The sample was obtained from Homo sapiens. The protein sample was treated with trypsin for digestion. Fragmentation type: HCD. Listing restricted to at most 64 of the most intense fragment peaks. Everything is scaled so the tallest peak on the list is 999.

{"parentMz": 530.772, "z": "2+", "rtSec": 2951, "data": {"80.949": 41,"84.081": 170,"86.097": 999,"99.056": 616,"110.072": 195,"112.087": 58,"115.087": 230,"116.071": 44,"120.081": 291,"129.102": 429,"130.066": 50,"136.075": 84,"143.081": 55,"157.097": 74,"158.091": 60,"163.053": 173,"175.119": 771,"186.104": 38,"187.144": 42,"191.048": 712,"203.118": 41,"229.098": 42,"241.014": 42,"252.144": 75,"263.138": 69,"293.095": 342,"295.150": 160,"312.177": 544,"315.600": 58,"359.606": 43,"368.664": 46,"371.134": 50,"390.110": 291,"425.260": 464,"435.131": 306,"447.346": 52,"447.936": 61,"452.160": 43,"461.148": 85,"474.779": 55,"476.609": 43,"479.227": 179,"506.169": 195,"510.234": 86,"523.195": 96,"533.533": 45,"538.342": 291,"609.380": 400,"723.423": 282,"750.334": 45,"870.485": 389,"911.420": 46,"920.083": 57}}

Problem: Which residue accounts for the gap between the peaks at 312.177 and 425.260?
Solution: The gap equals 113.083 and corresponds to leucine or isoleucine (L/I), which has a residue mass of 113.084.

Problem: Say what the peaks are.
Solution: 175.12 -> y1, 312.18 -> y2, 425.26 -> y3, 538.34 -> y4, 609.38 -> y5, 723.42 -> y6, 870.49 -> y7, 191.05 -> b1, 452.16 -> b3, 523.20 -> b4, 158.09 -> y1-NH3, 295.15 -> y2-NH3, 435.13 -> b3-NH3, 506.17 -> b4-NH3, 163.05 -> a1, 86.10 -> imm L/I, 110.07 -> imm H, 112.09 -> imm R-NH3, 120.08 -> imm F

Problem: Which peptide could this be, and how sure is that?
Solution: (+43.01)-M(+15.99)FNALIHR [secure]

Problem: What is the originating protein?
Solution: Microtubule-actin cross-linking factor 1, isoforms 1/2/3/4/5 (MACF1, Q9UPN3), residues 228 to 235.

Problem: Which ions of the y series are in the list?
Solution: y1, y2, y3, y4, y5, y6 and y7.

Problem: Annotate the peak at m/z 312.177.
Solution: The signal at m/z 312.177 corresponds to y2, namely the last 2 residues (HR), charge 1+.

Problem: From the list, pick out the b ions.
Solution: b1, b3 and b4.